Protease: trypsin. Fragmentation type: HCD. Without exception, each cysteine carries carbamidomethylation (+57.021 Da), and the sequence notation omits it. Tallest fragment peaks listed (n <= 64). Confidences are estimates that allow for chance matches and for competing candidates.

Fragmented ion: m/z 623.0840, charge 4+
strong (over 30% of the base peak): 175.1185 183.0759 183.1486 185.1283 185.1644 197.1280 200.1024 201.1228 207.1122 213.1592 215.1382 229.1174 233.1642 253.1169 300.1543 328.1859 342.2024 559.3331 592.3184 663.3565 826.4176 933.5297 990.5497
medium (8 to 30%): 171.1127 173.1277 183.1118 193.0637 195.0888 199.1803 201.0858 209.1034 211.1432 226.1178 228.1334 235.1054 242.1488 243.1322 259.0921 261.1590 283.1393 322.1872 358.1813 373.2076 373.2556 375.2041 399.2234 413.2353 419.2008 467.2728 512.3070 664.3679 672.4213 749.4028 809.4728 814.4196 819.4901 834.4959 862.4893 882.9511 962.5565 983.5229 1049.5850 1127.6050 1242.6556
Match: AQLVEIAHGLENSGHNFIWVVR
Match confidence: highly likely
Formula: C113H173N33O31; Matched intensity: 30%; Precursor neutral mass: 2488.307 Da
Labelled peaks:
| m/z | ion |
|---|---|
| 175.1185 | y1 |
| 373.2556 | y3 |
| 559.3331 | y4 |
| 672.4213 | y5 |
| 819.4901 | y6 |
| 933.5297 | y7 |
| 467.2728 | y7++ |
| 1127.6050 | y9 |
| 814.4196 | y14++ |
| 882.9511 | y15++ |
| 200.1024 | b2 |
| 862.4893 | b8 |
| 183.0759 | b2-NH3 |
| 300.1543 | internal GLE |
| 322.1872 | internal IAH |
| 342.2024 | internal LVE |
| 375.2041 | internal NFI |